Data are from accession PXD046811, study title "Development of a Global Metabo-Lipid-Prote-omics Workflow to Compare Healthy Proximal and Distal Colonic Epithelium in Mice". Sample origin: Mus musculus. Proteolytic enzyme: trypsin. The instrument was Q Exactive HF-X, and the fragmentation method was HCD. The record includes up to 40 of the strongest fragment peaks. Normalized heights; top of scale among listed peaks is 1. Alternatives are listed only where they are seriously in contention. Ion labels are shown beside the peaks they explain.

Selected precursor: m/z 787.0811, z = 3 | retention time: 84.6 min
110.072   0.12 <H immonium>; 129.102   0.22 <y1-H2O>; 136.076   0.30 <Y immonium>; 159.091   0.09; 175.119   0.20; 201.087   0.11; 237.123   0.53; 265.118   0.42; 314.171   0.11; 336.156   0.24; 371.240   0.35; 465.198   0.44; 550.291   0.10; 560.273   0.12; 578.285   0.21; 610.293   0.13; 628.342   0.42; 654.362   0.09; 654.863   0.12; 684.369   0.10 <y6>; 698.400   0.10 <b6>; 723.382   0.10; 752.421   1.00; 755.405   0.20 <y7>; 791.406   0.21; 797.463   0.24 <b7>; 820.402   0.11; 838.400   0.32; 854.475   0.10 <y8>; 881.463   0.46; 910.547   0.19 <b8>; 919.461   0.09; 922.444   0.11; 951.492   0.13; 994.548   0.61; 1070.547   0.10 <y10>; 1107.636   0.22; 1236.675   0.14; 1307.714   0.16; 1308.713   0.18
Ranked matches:
1. TRNNVLVLYSESEVAAESHLK - 0.90
PTMs: none
Calculated monoisotopic mass: 2358.2179 Da
Precursor mass error: +1.5 ppm
Protein match: Protein disulfide-isomerase A5 (Pdia5, Q921X9)
Position in protein: 43-63
Neutral mass: 2358.221 Da
Residues the ladder does not order: T1-L6, Y9-E11, S12-E13, A16-K21